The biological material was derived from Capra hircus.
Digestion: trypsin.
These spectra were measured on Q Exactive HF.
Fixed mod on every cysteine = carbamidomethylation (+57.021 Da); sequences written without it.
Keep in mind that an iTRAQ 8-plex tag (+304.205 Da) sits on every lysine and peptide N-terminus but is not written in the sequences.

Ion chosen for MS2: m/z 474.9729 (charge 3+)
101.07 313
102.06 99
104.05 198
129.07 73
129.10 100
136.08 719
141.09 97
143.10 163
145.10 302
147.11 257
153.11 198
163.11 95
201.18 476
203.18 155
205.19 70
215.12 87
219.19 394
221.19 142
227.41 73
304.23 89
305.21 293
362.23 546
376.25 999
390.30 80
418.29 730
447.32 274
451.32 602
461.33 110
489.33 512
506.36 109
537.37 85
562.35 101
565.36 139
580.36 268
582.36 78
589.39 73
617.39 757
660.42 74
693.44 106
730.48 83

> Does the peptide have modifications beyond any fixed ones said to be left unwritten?
No, none.

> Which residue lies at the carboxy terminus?
Lysine (K)

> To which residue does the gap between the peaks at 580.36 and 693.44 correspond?
The residue mass of leucine or isoleucine (L/I) is 113.08, which matches the gap of 113.08.

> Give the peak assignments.
b1 (376.25); b3 (617.39); y1 (451.32); b2 (489.33); Imm-Q (101.07); whole tag (305.21); y2 (580.36); a2 (461.33); y3 (693.44); y2-H2O (562.35); Imm-E (102.06); b4 (730.48); a3 (589.39)

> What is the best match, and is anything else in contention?
  ALQILEK (confidence 0.98)

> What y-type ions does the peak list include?
y1, y2 and y3.

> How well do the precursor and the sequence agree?
We calculate m/z 474.9762, so the error is -6.9 ppm.